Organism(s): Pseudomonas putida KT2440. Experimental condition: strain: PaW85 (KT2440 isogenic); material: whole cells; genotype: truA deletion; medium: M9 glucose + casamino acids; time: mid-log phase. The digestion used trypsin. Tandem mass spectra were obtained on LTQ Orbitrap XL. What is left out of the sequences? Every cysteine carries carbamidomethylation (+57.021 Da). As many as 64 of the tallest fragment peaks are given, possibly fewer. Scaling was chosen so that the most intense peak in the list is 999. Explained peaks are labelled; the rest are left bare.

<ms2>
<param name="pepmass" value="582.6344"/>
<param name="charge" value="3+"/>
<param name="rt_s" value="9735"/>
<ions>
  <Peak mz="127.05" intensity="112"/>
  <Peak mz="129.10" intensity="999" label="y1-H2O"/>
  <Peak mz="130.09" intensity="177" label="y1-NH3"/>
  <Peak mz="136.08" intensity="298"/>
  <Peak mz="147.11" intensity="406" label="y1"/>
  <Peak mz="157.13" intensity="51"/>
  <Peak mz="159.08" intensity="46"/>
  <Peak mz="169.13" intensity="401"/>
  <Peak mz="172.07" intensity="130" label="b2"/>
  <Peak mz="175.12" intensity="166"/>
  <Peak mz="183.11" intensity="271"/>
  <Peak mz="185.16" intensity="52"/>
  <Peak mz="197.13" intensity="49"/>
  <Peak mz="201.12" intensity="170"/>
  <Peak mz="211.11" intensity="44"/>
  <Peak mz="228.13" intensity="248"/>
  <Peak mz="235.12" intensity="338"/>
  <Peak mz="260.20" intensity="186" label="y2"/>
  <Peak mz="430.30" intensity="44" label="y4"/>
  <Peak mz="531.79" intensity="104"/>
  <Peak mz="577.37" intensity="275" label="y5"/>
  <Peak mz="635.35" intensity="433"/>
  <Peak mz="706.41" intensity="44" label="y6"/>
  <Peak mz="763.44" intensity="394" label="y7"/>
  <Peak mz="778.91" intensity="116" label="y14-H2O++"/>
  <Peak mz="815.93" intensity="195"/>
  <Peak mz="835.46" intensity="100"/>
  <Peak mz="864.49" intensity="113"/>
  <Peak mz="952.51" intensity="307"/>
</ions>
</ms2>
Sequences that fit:
#1 GNEVHMLTTGEFAVLK, probability 99%
Modifications: none
Molecular formula: C77H124N20O24S
Theoretical neutral mass: 1744.8818 Da
Matched intensity: 44%
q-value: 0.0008
Source protein: DNA-binding dual transcriptional regulator OmpR (ompR, Q88R87)
Precursor neutral mass: 1744.881 Da